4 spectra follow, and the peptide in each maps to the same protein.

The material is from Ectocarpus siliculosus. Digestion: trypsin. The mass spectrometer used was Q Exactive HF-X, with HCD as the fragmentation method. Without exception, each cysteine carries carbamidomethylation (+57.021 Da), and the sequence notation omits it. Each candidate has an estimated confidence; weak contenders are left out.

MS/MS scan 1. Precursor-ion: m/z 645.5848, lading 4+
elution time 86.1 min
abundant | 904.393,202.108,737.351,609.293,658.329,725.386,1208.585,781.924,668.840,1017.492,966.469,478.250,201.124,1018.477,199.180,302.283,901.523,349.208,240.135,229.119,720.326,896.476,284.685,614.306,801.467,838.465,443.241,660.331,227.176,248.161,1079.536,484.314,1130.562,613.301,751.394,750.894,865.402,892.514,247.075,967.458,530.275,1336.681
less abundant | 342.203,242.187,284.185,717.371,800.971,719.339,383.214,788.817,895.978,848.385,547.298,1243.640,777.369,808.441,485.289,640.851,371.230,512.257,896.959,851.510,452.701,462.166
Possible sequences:
1) KQWSQMDIIIKEITQQMETTK: secure
Peaks accounted for:
ion	m/z
y2 +TK	248.161
y3 +T	349.208
y4 +E	478.250
y5 +M	609.293
y6 +Q	737.351
y7 +Q	865.402
y8 +T	966.469
y9 +I	1079.536
y10 +E	1208.585
y11 +K	1336.681
y11++	668.840
y12++ +I	725.386
y13++ +I	781.924
y14++ +I	838.465
y15++ +D	895.978
b3 +KQW	443.241
b4 +S	530.275
b5 +Q	658.329
b7 +MD	904.393
b7++	452.701
b8 +I	1017.492
b9 +I	1130.562
b10 +I	1243.640
b12++ +KE	750.894
y6-H2O	719.339
y6-NH3	720.326
y7-NH3	848.385
y11-NH3++	660.331
b2-NH3	240.135
b4-H2O	512.257
internal-II-CO	199.180
internal-DI-CO	201.124
internal-II	227.176
internal-DI	229.119
internal-IK	242.187
internal-MD	247.075
internal-DII	342.203
internal-IKE	371.230
internal-SQMD	462.166
internal-IIKE	484.314
b12++ 13C	751.394
y15++ 13C	896.476

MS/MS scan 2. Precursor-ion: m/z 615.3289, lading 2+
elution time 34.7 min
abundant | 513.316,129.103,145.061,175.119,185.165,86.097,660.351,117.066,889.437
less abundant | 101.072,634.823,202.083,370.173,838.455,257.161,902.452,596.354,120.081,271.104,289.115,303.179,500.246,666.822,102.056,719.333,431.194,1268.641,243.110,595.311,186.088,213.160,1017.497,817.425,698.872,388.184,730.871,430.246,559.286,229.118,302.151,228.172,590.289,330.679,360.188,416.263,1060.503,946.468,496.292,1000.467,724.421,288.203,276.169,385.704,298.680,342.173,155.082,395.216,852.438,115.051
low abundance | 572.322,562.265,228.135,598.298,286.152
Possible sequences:
1) IVQGIENAETR: secure
Peaks accounted for:
ion	m/z
y1 +R	175.119
y2 +T	276.169
y5 +NAE	590.289
y6 +E	719.333
y8 +GI	889.437
y9 +Q	1017.497
b2 +IV	213.160
y3-NH3	388.184
y9-NH3	1000.467
y9-H2O++	500.246
a2	185.165
immonium L/I	86.097
immonium Q	101.072
immonium E	102.056

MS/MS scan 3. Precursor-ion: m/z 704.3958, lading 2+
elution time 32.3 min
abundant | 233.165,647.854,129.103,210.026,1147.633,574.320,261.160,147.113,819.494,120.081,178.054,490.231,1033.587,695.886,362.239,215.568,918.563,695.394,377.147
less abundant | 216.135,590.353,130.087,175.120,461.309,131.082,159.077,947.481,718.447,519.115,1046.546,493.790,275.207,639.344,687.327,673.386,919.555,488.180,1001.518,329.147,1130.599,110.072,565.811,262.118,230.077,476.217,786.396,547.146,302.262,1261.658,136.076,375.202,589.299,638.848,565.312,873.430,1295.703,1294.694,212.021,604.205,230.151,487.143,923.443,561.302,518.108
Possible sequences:
1) IFNDVTKEVSKK: secure
Peaks accounted for:
ion	m/z
y1 +K	147.113
y2 +K	275.207
y3 +S	362.239
y4 +V	461.309
y5 +E	590.353
y6 +K	718.447
y7 +T	819.494
y8 +V	918.563
y9 +D	1033.587
y10 +N	1147.633
y10++	574.320
y11 +F	1294.694
y11++	647.854
b2 +IF	261.160
b3 +N	375.202
b4 +D	490.231
b5 +V	589.299
b8 +TKE	947.481
b9 +V	1046.546
y1-H2O	129.103
y1-NH3	130.087
y10-NH3	1130.599
y10-H2O++	565.312
y10-NH3++	565.811
y11-H2O++	638.848
y11-NH3++	639.344
a2	233.165
a5	561.302
prec-H2O++	695.394
prec-NH3++	695.886
internal-SK	216.135
internal-ND	230.077
internal-TK	230.151
internal-FN	262.118
internal-NDV	329.147
internal-FND	377.147
internal-FNDV	476.217
immonium F	120.081
y11 13C	1295.703

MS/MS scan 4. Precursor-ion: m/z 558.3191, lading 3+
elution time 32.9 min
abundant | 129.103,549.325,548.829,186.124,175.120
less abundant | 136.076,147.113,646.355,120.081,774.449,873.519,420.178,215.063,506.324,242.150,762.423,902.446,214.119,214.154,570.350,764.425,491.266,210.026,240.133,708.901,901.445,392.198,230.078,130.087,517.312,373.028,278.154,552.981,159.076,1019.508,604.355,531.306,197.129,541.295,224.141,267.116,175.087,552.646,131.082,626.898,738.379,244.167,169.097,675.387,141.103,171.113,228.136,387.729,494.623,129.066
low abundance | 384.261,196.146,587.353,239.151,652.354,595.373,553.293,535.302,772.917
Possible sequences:
1) KQLGKVEQSAIVNMK: secure
Peaks accounted for:
ion	m/z
y1 +K	147.113
y2 +M	278.154
y3 +N	392.198
y4 +V	491.266
y5 +I	604.355
y6 +A	675.387
y7 +S	762.423
y9 +EQ	1019.508
y12++ +GKV	652.354
y13++ +L	708.901
y14++ +Q	772.917
b10++	535.302
y1-H2O	129.103
y1-NH3	130.087
y14-NH3++	764.425
b2-H2O	239.151
b2-NH3	240.133
b2-H2O++	120.081
prec-NH3+++	552.646
prec-NH3+++ 13C	552.981

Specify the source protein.
ATP synthase subunit b, chloroplastic (atpF, D1J795).

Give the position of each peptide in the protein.
IVQGIENAETR (51-61), KQWSQMDIIIKEITQQMETTK (74-94), IFNDVTKEVSKK (127-138), KQLGKVEQSAIVNMK (149-163).

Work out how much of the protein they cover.
59 of 169 residues, which is 35%.